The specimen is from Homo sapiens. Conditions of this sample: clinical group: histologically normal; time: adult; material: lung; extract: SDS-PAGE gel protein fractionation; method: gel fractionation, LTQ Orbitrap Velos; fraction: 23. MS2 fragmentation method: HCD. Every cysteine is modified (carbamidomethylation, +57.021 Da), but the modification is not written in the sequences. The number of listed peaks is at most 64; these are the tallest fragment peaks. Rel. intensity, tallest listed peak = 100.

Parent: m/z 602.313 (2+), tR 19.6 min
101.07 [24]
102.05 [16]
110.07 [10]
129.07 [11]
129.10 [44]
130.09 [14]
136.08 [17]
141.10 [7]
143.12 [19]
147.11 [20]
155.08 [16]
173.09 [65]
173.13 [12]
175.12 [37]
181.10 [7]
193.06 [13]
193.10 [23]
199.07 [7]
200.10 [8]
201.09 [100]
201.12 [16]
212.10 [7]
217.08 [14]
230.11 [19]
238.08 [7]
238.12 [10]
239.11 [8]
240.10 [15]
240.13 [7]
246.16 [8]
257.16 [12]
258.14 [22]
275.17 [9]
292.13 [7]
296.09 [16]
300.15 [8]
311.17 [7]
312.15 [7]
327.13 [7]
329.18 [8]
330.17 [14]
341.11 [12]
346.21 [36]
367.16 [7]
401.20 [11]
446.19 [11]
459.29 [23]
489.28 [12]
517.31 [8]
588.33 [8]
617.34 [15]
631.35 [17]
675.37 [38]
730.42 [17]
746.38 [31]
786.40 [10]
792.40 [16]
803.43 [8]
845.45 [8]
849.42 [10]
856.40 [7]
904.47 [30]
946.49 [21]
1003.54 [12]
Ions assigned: y1 = 147.11, y2 = 275.17, y3 = 346.21, y4 = 459.29, y5 = 588.33, y6 = 675.37, y7 = 803.43, y8 = 904.47, y9 = 1003.54, b2 = 201.09, b3 = 300.15, b4 = 401.20, y1-H2O = 129.10, y1-NH3 = 130.09, y2-H2O = 257.16, y2-NH3 = 258.14, y3-NH3 = 329.18, y7-NH3 = 786.40, a2 = 173.09, int EVT-H2O = 312.15, int EVT = 330.17, int TQSE = 446.19, Q immonium = 101.07, E immonium = 102.05
Best hit: AEVTQSEIAQK
Probability correct: 0.99
Modified residues: none
Calculated monoisotopic mass: 1202.6143 Da
Matched intensity: 52%
Organism: Homo sapiens
Observed mass: 1202.611 Da